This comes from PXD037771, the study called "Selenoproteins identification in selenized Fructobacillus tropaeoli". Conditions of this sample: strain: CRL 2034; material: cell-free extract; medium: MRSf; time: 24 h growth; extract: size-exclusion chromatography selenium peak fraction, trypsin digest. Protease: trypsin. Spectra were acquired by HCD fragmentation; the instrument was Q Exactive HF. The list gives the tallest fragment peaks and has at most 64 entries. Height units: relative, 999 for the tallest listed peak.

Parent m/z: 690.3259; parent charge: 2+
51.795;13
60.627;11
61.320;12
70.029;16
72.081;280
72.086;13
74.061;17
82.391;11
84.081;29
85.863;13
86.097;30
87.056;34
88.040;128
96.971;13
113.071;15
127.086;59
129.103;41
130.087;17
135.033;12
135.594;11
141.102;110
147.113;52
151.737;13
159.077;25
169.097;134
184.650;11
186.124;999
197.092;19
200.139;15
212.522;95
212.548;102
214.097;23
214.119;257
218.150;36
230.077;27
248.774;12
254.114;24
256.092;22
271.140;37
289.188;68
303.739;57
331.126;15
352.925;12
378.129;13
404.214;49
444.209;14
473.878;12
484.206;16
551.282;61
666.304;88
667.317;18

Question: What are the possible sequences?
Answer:
- NVGTDNIDFDAAK, 99%

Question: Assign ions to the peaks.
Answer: imm. V 72.081, imm. T 74.061, imm. K-NH3 84.081, imm. L/I 86.097, a1+ 87.056, imm. D 88.040, y1-H2O+ 129.103, y1-NH3+ 130.087, y1+ 147.113, int(GT) 159.077, a2+ 186.124, b2-NH3+ 197.092, y2-H2O+ 200.139, b2+ 214.119, y2+ 218.150, int(DN) 230.077, b3-NH3+ 254.114, b3+ 271.140, y3+ 289.188, int(TDN) 331.126, int(DFD) 378.129, y4+ 404.214, int(TDNI) 444.209, y5+ 551.282, y6+ 666.304